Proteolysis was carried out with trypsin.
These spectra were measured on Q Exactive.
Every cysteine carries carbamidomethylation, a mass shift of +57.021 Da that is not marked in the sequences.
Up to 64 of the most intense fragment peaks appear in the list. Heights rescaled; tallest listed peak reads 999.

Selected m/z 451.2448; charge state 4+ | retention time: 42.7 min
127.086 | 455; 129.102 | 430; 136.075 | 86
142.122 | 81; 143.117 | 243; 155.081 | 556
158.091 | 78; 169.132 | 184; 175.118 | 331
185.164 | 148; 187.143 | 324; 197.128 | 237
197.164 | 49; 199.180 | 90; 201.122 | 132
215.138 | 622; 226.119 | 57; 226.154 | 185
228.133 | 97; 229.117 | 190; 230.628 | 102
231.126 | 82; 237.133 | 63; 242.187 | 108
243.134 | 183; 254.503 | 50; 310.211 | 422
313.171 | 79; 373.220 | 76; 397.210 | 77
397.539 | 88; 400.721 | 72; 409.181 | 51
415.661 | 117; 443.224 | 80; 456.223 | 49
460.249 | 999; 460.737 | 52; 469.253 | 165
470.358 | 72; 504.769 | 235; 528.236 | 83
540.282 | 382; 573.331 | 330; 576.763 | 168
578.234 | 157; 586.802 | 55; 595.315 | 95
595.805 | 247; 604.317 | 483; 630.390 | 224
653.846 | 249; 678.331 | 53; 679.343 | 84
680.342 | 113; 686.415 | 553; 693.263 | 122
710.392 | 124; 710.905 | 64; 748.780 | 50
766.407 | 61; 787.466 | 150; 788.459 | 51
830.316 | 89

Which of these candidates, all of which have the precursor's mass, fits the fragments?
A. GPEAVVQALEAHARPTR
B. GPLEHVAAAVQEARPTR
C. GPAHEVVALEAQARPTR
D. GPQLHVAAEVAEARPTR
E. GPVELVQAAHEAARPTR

It is E, GPVELVQAAHEAARPTR. Count of matched b and y ions: 5 for A, 5 for B, 4 for C, 4 for D and 11 for E.

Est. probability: 99%
Fragment ions:
127.086,a2+
155.081,b2+
158.091,y1-NH3+
169.132,PV-CO internal
175.118,y1+
197.128,PV internal
201.122,VE-CO internal
215.138,EL-CO internal
226.154,a3+
228.133,VQ internal
229.117,VE internal
243.134,EL internal
313.171,y8+++
373.220,y3+
400.721,y7++
409.181,AAHE internal
460.249,y8-H2O++
460.737,y8-NH3++
469.253,y8++
504.769,y9++
540.282,y10++
595.315,y11-H2O++
595.805,y11-NH3++
604.317,y11++
653.846,y12++
710.392,y13++
766.407,y14-NH3++